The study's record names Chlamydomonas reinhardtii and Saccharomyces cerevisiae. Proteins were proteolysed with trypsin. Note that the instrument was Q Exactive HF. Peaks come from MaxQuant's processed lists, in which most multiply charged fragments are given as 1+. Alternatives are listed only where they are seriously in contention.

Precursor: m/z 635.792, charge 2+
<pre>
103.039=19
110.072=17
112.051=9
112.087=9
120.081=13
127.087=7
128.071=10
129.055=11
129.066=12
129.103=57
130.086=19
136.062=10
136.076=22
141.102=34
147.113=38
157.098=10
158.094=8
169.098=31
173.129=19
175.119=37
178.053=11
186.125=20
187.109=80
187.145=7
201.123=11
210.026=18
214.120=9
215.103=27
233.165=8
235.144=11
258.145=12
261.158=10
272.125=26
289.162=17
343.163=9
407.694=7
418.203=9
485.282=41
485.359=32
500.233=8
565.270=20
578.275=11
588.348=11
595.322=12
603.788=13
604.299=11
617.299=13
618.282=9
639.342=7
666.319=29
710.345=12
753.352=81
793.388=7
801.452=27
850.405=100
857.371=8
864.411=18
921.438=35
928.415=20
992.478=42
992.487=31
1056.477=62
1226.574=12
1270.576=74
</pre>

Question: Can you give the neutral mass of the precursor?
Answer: Subtract 1.00728 from the m/z and multiply the result by 2: 1269.569 Da.

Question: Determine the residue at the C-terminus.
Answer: Lysine, written K.

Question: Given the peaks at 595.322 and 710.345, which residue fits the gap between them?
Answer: The separation is 115.023, consistent with aspartate (D) at residue mass 115.027.

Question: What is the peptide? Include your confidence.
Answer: DVGAAM[Oxidation]DRYEK
Assignment confidence: 99%

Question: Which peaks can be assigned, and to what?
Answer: 112.09 (imm(R-NH3)), 129.10 (y1-H2O+), 130.09 (y1-NH3+), 136.08 (imm(Y)), 147.11 (y1+), 187.11 (a2+), 215.10 (b2+), 258.15 (y2-H2O+), 272.13 (b3+), 343.16 (b4+), 500.23 (y8++), 578.28 (y10++), 595.32 (y4+), 603.79 (precursor-CH4SO++), 710.35 (y5+), 793.39 (y6-CH4SO+), 857.37 (y6+), 928.42 (y7+), 992.48 (y9-CH4SO+), 1056.48 (y9+), 1270.58 (precursor+)

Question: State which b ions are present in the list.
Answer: b2, b3 and b4.

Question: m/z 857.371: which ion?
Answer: m/z 857.371: y6+, the last 6 residues (MDRYEK), charge 1+.

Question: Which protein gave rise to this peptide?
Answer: Arginine--tRNA ligase, cytoplasmic (YDR341C, Q05506, Saccharomyces cerevisiae), residues 351 to 361.

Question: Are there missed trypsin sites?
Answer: Cleavage was missed after R8, for a total of 1.